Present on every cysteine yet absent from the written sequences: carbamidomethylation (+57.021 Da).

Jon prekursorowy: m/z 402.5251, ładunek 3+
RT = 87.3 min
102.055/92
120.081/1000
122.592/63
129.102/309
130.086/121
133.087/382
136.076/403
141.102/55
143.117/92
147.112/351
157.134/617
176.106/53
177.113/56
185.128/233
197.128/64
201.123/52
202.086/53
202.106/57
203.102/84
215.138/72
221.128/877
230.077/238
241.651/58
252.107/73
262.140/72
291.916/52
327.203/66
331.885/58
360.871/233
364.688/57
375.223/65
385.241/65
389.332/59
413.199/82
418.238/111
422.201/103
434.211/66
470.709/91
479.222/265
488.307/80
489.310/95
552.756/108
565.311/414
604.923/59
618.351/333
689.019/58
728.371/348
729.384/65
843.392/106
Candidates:
#1 TFNDYFRDK (0.99)
Molecular formula: C55H76N14O17
Precursor mass error: +1.8 ppm
Share of listed intensity explained: 59%
Cleavages seen: 8 of 8
Organism: Homo sapiens
Observed mass: 1204.553 Da
Labelled peaks: [(147.112, "y1+"), (262.140, "y2+"), (418.238, "y3+"), (565.311, "y4+"), (728.371, "y5+"), (364.688, "y5++"), (843.392, "y6+"), (422.201, "y6++"), (479.222, "y7++"), (552.756, "y8++"), (129.102, "y1-H2O+"), (130.086, "y1-NH3+"), (413.199, "y6-H2O++"), (470.709, "y7-NH3++"), (221.128, "a2+"), (230.077, "internal ND"), (120.081, "Imm-F"), (136.076, "Imm-Y")]

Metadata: Species sampled: Homo sapiens. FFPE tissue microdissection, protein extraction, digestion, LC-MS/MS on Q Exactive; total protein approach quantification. The sample: material: colorectal tissue, microdissected cells (FFPE); clinical group: cancer. Protease: trypsin. Fragmentation: HCD.